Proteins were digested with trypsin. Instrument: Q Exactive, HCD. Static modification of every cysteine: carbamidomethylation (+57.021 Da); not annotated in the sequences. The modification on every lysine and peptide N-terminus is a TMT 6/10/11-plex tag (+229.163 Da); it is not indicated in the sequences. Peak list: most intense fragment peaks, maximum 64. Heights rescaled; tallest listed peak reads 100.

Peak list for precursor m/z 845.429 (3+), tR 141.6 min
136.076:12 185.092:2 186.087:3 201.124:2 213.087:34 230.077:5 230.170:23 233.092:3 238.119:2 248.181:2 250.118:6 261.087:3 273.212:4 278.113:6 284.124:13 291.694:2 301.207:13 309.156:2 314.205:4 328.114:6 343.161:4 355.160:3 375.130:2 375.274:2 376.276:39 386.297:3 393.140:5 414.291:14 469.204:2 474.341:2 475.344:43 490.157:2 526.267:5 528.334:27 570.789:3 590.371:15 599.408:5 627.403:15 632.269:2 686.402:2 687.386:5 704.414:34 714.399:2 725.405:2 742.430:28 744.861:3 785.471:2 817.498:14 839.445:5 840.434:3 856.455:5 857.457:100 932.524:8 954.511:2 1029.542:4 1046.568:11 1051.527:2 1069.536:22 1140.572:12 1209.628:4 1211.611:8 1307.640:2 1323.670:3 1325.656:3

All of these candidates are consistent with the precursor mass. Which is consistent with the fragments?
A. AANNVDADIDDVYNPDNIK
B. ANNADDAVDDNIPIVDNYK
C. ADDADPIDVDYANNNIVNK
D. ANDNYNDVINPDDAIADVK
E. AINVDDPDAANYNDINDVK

Candidate E: AINVDDPDAANYNDINDVK.

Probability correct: 99%
Identified fragments: b6 at 857.457, y2 at 475.344, y1 at 376.276, int DP at 213.087, y4 at 704.414, b5 at 742.430, b3 at 528.334, intact tag at 230.170, b8 at 1069.536, y3 at 590.371, b4 at 627.403, y5 at 817.498, b2 at 414.291, b1 at 301.207, int PDA at 284.124, immonium Y at 136.076, b9 at 1140.572, y7 at 1046.568, y6 at 932.524, b10 at 1211.611, int NY-CO at 250.118, int DDP at 328.114, int NY at 278.113, int YND at 393.140, y4-NH3 at 687.386, int ND at 230.077, b6-H2O at 839.445, a4 at 599.408, a1 at 273.212, y8 at 1209.628, int NDI at 343.161, y7-NH3 at 1029.542, b11 at 1325.656, b6-NH3 at 840.434, int PDAA at 355.160, a2 at 386.297, y9 at 1323.670, int AN at 186.087, int PDAAN at 469.204, int DP-CO at 185.092, int PDAANY at 632.269, b8-H2O at 1051.527, b11-H2O at 1307.640, b7 at 954.511, b5-NH3 at 725.405, y4-H2O at 686.402